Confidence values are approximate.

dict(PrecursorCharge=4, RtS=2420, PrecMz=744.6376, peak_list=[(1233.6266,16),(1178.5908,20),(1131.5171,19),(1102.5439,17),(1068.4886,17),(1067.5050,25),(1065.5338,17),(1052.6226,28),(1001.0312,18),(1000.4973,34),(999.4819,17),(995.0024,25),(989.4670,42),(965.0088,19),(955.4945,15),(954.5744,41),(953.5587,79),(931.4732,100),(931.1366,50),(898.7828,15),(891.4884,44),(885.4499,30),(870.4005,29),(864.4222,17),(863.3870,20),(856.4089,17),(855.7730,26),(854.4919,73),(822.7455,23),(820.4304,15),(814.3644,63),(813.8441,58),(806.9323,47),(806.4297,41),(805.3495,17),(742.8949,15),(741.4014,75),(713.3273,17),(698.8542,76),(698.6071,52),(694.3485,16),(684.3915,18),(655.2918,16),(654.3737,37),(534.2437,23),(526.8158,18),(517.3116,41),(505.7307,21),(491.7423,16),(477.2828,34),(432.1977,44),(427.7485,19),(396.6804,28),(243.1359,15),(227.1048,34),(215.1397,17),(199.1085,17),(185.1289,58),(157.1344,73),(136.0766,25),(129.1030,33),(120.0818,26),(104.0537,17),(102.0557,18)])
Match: no peptide assigned

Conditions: Source organism: Desulfofundulus sp. TPOSR. Sample details: strain: TPOSR (DSM 110707); genome: GCF_011393055.1; material: cells; treatment: lactate (20 mM) as electron donor; time: mid-exponential phase. Proteolytic enzyme: trypsin. Peptides were fragmented with HCD and the spectra were recorded on Orbitrap Exploris 480.